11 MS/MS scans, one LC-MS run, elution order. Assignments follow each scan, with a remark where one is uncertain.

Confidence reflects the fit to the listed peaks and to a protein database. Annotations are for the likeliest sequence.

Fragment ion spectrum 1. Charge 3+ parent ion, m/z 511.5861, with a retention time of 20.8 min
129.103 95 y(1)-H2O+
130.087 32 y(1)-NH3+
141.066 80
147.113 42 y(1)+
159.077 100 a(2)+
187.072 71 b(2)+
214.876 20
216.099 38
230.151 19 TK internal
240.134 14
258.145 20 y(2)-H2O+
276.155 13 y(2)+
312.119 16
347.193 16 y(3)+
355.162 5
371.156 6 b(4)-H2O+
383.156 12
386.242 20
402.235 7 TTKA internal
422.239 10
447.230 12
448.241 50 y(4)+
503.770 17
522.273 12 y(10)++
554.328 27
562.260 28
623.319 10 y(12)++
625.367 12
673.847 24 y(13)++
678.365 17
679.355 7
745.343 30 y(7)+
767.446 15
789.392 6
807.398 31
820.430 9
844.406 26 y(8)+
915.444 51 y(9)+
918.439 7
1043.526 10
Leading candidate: GETTTKAVD[Dehydrated]AETAEK
Chance of being right: 55%
Alternatives: GETTTKAVDAE[Dehydrated]TAEK 30%
Protein match: Immunoglobulin G-binding protein G (spg, P06654); Location: 310-324

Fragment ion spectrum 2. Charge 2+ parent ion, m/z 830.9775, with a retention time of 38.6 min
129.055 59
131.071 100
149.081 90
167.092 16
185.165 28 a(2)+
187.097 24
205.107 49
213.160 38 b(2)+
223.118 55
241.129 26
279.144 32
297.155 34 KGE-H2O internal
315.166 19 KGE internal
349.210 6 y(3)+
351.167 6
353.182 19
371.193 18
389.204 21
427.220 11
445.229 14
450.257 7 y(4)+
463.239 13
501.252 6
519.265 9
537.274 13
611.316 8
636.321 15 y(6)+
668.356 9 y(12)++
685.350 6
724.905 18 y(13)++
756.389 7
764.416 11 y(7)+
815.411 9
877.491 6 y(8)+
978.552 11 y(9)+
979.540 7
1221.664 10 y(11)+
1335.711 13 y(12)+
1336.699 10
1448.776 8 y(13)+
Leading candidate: LVINGK[Carboxymethyl]TLKGETTTK
Chance of being right: 75%

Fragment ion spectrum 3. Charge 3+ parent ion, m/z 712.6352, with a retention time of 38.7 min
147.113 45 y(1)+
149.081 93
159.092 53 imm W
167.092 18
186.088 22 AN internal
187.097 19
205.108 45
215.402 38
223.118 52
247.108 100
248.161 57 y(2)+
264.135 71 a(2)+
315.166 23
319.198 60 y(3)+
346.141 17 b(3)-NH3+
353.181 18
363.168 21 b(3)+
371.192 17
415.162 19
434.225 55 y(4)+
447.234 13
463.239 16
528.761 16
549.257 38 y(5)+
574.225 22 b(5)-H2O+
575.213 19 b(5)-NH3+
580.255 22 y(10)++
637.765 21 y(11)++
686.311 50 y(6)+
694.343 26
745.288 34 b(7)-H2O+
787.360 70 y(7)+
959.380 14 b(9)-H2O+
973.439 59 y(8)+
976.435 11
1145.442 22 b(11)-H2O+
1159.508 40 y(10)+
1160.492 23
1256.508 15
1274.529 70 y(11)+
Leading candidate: QYANDNGVDGEWTHDDATK
Chance of being right: 75%

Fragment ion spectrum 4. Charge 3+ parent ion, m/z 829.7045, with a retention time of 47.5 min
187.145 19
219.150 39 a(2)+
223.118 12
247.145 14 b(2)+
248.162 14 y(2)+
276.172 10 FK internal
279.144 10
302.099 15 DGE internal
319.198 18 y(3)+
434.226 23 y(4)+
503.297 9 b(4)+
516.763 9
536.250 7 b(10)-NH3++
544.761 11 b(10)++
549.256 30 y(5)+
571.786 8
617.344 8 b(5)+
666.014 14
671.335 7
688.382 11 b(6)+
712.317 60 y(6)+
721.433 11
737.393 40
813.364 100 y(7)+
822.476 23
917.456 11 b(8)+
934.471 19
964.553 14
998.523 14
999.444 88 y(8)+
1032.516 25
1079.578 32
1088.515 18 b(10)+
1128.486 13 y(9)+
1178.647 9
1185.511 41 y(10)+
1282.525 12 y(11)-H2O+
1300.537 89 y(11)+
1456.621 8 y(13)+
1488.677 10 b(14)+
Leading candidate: VFKQNANDNGVDGEWTYDDATK
Chance of being right: 75%

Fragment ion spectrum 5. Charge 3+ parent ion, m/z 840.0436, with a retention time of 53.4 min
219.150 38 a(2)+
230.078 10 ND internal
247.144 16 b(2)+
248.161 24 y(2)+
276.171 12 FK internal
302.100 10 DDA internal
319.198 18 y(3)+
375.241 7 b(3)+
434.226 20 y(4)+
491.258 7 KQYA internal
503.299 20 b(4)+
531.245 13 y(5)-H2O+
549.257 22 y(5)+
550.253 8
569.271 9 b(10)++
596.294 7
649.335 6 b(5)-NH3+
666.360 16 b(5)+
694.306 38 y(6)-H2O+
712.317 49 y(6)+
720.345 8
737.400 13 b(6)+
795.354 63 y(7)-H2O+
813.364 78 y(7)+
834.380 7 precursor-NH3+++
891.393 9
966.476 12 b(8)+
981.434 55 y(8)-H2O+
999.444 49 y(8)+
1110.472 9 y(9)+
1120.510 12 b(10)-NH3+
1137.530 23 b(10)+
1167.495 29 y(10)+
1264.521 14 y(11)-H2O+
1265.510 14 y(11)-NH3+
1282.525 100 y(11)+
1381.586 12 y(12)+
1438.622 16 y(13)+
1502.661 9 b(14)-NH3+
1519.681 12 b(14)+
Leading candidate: VFKQYANDNGVDGE[Dehydrated]WTYDDATK
Chance of being right: 65%
Alternatives: VFKQYANDNGVDGEWTYD[Dehydrated]DATK 10%; VFKQYANDNGVDGEWT[Dehydrated]YDDATK 10%
Protein match: Immunoglobulin G-binding protein G (spg, P06654); Location: 255-276

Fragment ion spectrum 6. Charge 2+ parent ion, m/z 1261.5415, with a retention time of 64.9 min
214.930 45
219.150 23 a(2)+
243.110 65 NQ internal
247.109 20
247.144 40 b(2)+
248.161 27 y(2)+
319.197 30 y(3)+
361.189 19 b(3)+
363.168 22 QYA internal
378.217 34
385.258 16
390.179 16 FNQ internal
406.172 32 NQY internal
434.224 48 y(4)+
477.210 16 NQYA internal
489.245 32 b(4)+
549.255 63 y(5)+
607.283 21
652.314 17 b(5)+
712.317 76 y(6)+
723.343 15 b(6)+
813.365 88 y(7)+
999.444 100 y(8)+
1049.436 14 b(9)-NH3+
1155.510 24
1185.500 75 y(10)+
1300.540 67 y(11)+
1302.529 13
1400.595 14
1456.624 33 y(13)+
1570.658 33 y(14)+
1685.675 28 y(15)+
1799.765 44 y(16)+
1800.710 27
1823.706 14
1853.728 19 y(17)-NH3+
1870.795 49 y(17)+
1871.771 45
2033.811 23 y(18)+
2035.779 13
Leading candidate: VFNQYANDNGVDGEWTYDDATK
Chance of being right: 75%

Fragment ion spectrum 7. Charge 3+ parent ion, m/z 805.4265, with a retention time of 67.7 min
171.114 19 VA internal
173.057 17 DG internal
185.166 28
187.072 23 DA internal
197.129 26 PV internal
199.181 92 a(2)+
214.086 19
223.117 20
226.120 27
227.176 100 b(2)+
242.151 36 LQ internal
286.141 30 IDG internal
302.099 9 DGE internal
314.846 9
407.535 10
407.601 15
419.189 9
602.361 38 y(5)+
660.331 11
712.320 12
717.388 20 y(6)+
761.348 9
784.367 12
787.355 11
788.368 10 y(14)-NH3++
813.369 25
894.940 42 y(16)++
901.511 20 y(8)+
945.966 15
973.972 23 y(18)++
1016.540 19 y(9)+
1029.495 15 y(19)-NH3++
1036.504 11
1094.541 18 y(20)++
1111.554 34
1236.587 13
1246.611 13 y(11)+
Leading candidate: ILLQGTPVAQM[Oxidation]TEDAIDGERLK
Chance of being right: 35%

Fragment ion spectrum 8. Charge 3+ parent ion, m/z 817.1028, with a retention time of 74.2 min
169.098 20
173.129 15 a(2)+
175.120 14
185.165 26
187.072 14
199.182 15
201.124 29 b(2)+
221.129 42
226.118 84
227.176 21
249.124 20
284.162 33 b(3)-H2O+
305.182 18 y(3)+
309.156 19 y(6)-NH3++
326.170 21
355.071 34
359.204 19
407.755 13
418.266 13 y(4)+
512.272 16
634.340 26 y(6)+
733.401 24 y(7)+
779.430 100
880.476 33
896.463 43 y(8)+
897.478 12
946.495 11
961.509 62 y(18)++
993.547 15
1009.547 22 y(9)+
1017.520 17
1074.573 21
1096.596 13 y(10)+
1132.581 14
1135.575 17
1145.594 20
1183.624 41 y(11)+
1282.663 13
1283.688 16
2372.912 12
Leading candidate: LSTPQPEDIGKVSSIYVSEIASK as its M+1 isotope
Chance of being right: 90%
Modified residues: none; Calculated monoisotopic mass: 2447.2795 Da; Protein match: T-complex protein 1 subunit theta (PF3D7_0214000, O96220); Location: 335-357

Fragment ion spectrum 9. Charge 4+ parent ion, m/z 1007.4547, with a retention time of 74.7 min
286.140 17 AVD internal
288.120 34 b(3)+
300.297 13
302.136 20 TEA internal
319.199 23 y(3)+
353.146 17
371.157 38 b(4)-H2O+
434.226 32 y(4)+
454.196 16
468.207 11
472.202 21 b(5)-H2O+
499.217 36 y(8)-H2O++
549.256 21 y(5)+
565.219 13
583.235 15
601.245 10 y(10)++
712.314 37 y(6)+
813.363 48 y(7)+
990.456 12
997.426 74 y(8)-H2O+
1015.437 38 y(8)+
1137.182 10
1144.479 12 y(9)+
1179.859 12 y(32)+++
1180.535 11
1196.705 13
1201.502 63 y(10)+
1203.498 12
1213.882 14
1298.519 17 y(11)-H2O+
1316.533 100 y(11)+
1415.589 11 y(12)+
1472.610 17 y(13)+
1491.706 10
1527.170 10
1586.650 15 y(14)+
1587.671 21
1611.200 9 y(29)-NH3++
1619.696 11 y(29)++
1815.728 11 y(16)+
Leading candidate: GETTTEAVDAATAEKVFKQYANDNGVDGEW[Oxidation]TYDDATK
Chance of being right: 40%

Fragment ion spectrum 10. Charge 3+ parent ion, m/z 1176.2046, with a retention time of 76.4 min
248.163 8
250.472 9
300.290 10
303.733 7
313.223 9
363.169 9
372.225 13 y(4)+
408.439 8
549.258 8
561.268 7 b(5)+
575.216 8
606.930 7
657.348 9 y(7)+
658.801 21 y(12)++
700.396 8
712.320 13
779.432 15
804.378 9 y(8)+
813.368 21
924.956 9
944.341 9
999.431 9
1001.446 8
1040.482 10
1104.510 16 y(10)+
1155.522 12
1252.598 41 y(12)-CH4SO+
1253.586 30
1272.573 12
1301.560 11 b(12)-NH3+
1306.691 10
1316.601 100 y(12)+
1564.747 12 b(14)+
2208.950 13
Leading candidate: IADNFDNNANTKFVTDEEGIPDNWM[Oxidation]GLDAGPK as its M+2 isotope
Chance of being right: 50%
Alternatives: IADNFDNNANTKFVTDEEGIPDNW[Oxidation]MGLDAGPK as its M+2 isotope 5%

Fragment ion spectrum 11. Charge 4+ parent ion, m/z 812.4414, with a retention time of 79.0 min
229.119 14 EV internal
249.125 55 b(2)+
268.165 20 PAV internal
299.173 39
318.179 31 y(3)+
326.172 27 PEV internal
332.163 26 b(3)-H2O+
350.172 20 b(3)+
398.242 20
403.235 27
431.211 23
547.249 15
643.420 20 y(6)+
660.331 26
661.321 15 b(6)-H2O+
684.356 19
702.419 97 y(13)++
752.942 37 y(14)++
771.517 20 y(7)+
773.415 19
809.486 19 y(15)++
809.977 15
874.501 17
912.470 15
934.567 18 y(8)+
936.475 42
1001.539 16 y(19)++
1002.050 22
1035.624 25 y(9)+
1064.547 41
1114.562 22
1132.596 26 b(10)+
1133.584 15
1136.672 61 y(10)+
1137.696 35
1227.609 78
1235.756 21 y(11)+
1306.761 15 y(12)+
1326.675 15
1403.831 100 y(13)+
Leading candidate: TFTVTEKPEVIDAS[Dehydrated]ELTPAVTTYKLVINGK
Chance of being right: 45%
Alternatives: TFTVTEKPEVID[Dehydrated]ASELTPAVTTYKLVINGK 25%; TFTVTEKPEVIDASE[Dehydrated]LTPAVTTYKLVINGK 15%
Protein match: Immunoglobulin G-binding protein G (spg, P06654); Location: 277-306

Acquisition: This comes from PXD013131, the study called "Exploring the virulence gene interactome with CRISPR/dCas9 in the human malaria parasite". The sample comes from Plasmodium falciparum 3D7. Sample conditions: strain: 3D7. The proteins underwent trypsin digestion. MS/MS on Q Exactive HF-X, fragmentation by HCD.